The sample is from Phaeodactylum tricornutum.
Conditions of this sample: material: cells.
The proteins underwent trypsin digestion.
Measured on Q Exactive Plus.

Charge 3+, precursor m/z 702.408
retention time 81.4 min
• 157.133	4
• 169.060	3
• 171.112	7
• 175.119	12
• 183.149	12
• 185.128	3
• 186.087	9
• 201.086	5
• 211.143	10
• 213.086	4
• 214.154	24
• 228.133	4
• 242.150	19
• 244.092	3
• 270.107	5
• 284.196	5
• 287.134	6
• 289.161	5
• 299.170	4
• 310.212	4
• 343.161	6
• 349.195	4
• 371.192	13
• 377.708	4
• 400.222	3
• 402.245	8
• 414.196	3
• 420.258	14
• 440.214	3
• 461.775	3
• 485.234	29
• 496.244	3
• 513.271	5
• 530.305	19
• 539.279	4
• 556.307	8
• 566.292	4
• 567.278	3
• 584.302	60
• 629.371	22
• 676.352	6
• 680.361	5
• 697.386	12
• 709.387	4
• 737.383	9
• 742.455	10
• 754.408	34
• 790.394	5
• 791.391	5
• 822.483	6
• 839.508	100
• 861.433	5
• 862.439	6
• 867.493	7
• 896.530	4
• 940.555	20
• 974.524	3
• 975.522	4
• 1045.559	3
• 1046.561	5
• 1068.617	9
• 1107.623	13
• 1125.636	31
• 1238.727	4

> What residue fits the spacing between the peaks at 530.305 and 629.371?
Here the gap is 99.066, a match for valine (V) with its residue mass of 99.068.

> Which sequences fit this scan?
[Carbamidomethyl]-IAENVLGLIGQTPLVQLNR (confidence 85%); else another sequence or form (confidence 15%)

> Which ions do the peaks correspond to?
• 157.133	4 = ?
• 169.060	3 = ?
• 171.112	7 = b1
• 175.119	12 = y1
• 183.149	12 = internal PL-CO
• 185.128	3 = ?
• 186.087	9 = internal GQ
• 201.086	5 = internal AE
• 211.143	10 = internal PL
• 213.086	4 = ?
• 214.154	24 = a2
• 228.133	4 = internal VQ
• 242.150	19 = b2
• 244.092	3 = internal EN
• 270.107	5 = ?
• 284.196	5 = internal LGL
• 287.134	6 = internal GQT
• 289.161	5 = y2
• 299.170	4 = internal IGQ
• 310.212	4 = internal PLV
• 343.161	6 = internal ENV
• 349.195	4 = ?
• 371.192	13 = b3
• 377.708	4 = ?
• 400.222	3 = internal IGQT
• 402.245	8 = y3
• 414.196	3 = internal AENV
• 420.258	14 = y7++
• 440.214	3 = ?
• 461.775	3 = y8-H2O++
• 485.234	29 = b4
• 496.244	3 = ?
• 513.271	5 = ?
• 530.305	19 = y4
• 539.279	4 = ?
• 556.307	8 = a5
• 566.292	4 = b5-H2O
• 567.278	3 = b5-NH3
• 584.302	60 = b5
• 629.371	22 = y5
• 676.352	6 = ?
• 680.361	5 = b6-NH3
• 697.386	12 = b6
• 709.387	4 = ?
• 737.383	9 = b7-NH3
• 742.455	10 = y6
• 754.408	34 = b7
• 790.394	5 = ?
• 791.391	5 = ?
• 822.483	6 = y7-NH3
• 839.508	100 = y7
• 861.433	5 = ?
• 862.439	6 = ?
• 867.493	7 = b8
• 896.530	4 = ?
• 940.555	20 = y8
• 974.524	3 = ?
• 975.522	4 = ?
• 1045.559	3 = ?
• 1046.561	5 = ?
• 1068.617	9 = y9
• 1107.623	13 = y10-H2O
• 1125.636	31 = y10
• 1238.727	4 = y11

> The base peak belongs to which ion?
That peak, m/z 839.508, is y7: the last 7 residues (PLVQLNR), charge 1+.

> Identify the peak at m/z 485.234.
Ion: b4. m/z: 485.234. Corresponds to the first 4 residues (IAEN), charge 1+.

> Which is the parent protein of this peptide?
Tryptophan synthase beta chain-like PALP domain-containing protein (PTTT1_LOCUS30265, A0A8J9T8I4), residues 15 to 33.